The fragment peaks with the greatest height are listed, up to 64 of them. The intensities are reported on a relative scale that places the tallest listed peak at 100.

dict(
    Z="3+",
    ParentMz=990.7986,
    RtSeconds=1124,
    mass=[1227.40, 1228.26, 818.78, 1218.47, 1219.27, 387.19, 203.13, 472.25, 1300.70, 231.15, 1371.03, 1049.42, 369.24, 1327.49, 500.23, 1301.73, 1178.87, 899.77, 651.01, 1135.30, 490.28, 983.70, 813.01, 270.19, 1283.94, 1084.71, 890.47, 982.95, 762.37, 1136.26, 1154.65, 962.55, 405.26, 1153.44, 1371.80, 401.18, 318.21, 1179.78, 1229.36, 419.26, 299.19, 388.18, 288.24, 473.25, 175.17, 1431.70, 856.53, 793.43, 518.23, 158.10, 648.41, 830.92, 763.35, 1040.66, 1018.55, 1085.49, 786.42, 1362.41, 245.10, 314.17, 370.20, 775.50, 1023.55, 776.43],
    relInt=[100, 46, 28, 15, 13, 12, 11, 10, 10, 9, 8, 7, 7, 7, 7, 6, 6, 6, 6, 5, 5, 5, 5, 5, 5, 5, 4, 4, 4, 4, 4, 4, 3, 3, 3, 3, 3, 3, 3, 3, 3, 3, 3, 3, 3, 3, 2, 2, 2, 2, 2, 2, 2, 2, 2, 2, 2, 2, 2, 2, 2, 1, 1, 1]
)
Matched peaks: 175.17 [y(1) +R] | 648.41 [y(6)] | 762.37 [y(7) +N] | 1018.55 [y(9) +KQ] | 1300.70 [y(12) +PAN] | 651.01 [y(12)++] | 1431.70 [y(13) +M] | 830.92 [y(15)++ +QT] | 899.77 [y(16)++ +H] | 1084.71 [y(20)++] | 1135.30 [y(21)++ +T] | 1178.87 [y(22)++ +S] | 1227.40 [y(23)++ +P] | 818.78 [y(23)+++] | 1283.94 [y(24)++ +L] | 1371.03 [y(26)++ +SS] | 231.15 [b(2) +MV] | 318.21 [b(3) +S] | 405.26 [b(4) +S] | 518.23 [b(5) +L] | 158.10 [y(1)-NH3] | 387.19 [b(4)-H2O] | 500.23 [b(5)-H2O] | 203.13 [a(2)] | 490.28 [a(5)] | 1218.47 [y(23)-H2O++ or y(23)-NH3++] | 388.18 [b(4)-H2O 13C] | 763.35 [y(7) 13C] | 1301.73 [y(12) 13C]
Proposed peptide: MVSSLPSTADPSHQTMPANKQNGSSNQR (0.99)
Elemental formula: C119H196N40O45S2; Monoisotopic mass: 2969.3720 Da; Error: +0.7 ppm; Share of listed intensity explained: 61%; Backbone bonds with an ion: 15 of 27; Protein match: SPATS2-like protein (SPATS2L, Q9NUQ6); Residues: 407-434; Measured neutral mass: 2969.374 Da

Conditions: Sample: Homo sapiens. The study asks which proteins associate with the CTP synthetase CTPS1. GFP-tagged CTPS1 or GFP alone was stably expressed in CTPS1-knockout HEK293T cells and pulled down with anti-GFP beads for interactor identification by LC-MS/MS, with four independent samples per bait. The sample: strain: HEK293T; material: cells; extract: GFP-Trap immunoprecipitate, on-bead tryptic digest. Proteins were cut into peptides with trypsin. Measured on Orbitrap Fusion (HCD). Fragment masses are of low resolution, good to about 0.5 m/z.